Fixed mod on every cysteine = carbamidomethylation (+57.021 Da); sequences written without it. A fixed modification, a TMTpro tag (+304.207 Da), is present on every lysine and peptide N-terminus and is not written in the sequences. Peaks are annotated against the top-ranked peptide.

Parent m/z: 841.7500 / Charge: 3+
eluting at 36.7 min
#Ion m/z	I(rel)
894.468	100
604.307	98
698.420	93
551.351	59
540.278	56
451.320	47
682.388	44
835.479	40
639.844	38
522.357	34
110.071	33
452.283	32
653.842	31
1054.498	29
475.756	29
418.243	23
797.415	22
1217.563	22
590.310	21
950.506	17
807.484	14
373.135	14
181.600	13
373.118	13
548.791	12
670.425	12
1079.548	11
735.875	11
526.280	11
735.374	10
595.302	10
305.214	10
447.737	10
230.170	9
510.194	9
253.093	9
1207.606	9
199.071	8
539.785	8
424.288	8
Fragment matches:
  451.32 y1
  522.36 y2
  682.39 y3
  797.42 y4
  894.47 y5
  447.74 y5++
  1054.50 y6
  1217.56 y7
  452.28 b1
  551.35 b2
  698.42 b3
  835.48 b4
  418.24 b4++
  950.51 b5
  475.76 b5++
  1079.55 b6
  540.28 b6++
  1207.61 b7
  604.31 b7++
  653.84 b8++
  735.37 b9++
  595.30 b7-H2O++
  424.29 a1
  670.43 a3
  807.48 a4
  253.09 HN[Deamidated] internal
  373.12 CPD internal
  373.14 N[Deamidated]EQ internal
  510.19 HN[Deamidated]EQ internal
  110.07 imm H
  305.21 cleaved tag
  735.88 b9++ M+1
ID: FVFHN[Deamidated]EQVYCPDCAK 0.99
Modifications: deamidation on N5 | Monoisotopic mass: 2522.2219 Da | Error: +2.5 ppm | Bond coverage: 14 of 14 | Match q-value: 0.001 | Organism: Mus musculus | Precursor neutral mass: 2522.228 Da

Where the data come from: In terms of species, the sample is from Mus musculus. Reduction, alkylation, SP3 cleanup, trypsin/Lys-C digestion, TMTpro-16plex labelling, pooling, basic pH reverse-phase fractionation (24 fractions, 12 analysed), stage-tip desalting, LC-MS/MS on Orbitrap Eclipse. The proteins were cleaved with trypsin. The spectra come from Orbitrap Eclipse, and fragmentation was by HCD.